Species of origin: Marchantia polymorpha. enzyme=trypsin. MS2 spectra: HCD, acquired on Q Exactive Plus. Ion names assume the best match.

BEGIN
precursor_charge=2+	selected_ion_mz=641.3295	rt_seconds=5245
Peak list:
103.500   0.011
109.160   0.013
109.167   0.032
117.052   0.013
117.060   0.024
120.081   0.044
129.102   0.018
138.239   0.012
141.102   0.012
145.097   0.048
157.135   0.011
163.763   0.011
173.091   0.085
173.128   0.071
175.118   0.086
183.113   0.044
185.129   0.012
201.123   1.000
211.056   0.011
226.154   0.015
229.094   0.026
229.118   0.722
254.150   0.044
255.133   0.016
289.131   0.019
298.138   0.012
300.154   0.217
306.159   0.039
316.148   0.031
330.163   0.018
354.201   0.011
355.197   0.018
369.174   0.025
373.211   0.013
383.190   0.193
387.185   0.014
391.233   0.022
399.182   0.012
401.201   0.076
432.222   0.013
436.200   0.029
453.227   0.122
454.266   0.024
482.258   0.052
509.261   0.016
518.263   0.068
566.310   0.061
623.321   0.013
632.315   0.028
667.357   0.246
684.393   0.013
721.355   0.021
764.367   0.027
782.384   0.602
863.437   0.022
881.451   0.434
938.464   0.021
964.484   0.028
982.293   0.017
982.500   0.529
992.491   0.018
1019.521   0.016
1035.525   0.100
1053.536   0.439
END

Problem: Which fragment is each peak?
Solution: 120.081 imm(F), 145.097 internal AT-CO, 157.135 internal LA-CO, 173.091 internal AT, 175.118 y1, 185.129 internal LA, 201.123 a2, 229.118 b2, 289.131 y2-NH3, 298.138 internal TVD-H2O, 300.154 b3, 306.159 y2, 316.148 internal TVD, 330.163 internal DTI, 383.190 b4-H2O, 387.185 internal ATVD, 401.201 b4, 432.222 y7-H2O^2+, 436.200 y3-NH3, 453.227 y3, 482.258 b5-H2O, 518.263 y9-H2O^2+, 566.310 y4, 632.315 parent-H2O^2+, 667.357 y5, 764.367 y6-H2O, 782.384 y6, 863.437 y7-H2O, 881.451 y7, 964.484 y8-H2O, 982.500 y8, 1035.525 y9-H2O, 1053.536 y9

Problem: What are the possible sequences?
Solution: DLATVDTIFMR
Match confidence: firm
Competing matches: none close